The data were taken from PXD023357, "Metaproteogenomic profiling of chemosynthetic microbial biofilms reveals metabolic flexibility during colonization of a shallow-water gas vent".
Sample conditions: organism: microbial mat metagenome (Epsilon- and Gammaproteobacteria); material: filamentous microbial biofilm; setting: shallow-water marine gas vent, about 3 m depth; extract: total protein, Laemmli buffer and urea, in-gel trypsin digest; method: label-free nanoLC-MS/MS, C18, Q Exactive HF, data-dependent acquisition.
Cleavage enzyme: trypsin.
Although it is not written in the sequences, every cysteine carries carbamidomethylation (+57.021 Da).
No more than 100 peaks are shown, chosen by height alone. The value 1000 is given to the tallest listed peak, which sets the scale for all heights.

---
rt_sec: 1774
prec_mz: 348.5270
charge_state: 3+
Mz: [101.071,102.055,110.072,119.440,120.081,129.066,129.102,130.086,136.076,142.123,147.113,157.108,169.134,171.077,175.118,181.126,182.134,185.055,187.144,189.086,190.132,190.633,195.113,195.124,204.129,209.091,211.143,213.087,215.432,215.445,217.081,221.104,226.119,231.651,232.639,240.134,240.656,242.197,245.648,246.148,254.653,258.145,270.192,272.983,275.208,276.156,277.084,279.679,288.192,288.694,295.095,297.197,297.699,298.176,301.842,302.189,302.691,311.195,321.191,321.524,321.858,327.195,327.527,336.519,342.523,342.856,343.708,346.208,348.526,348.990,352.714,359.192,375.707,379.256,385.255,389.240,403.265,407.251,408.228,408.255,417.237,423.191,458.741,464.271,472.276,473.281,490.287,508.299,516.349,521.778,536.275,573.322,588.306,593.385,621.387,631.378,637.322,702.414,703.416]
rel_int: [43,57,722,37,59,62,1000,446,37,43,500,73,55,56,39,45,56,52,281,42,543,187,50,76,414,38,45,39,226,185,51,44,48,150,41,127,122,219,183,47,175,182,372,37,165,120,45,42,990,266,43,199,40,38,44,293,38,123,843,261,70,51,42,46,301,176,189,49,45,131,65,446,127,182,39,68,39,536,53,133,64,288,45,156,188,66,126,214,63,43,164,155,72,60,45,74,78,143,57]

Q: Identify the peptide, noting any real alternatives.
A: RLHTIM[Oxidation]EK
How sure: 99%

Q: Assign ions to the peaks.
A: 102.06 imm. E | 110.07 imm. H | 129.10 y1-H2O | 130.09 y1-NH3 | 147.11 y1 | 195.12 b3-H2O++ | 204.13 b3++ | 242.20 a2 | 245.65 b4-H2O++ | 246.15 b4-H2O++ isotope | 254.65 b4++ | 258.15 y2-H2O | 270.19 b2 | 276.16 y2 | 277.08 int(M[Oxidation]E) | 302.19 b5-H2O++ | 302.69 b5-H2O++ isotope | 311.20 b5++ | 327.20 p-CH4SO+++ | 327.53 p-CH4SO+++ isotope | 342.52 p-H2O+++ | 342.86 p-H2O+++ isotope | 348.53 p+++ | 359.19 y3-CH4SO | 375.71 b6-H2O++ | 379.26 a3 | 389.24 b3-H2O | 407.25 b3 | 408.26 b3 isotope | 423.19 y3 | 472.28 y4-CH4SO | 473.28 y4-CH4SO isotope | 490.29 b4-H2O | 508.30 b4 | 536.28 y4 | 573.32 y5-CH4SO | 593.39 a5 | 621.39 b5 | 637.32 y5

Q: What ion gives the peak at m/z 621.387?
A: The peak at m/z 621.387 is b5: the first 5 residues (RLHTI), charge 1+.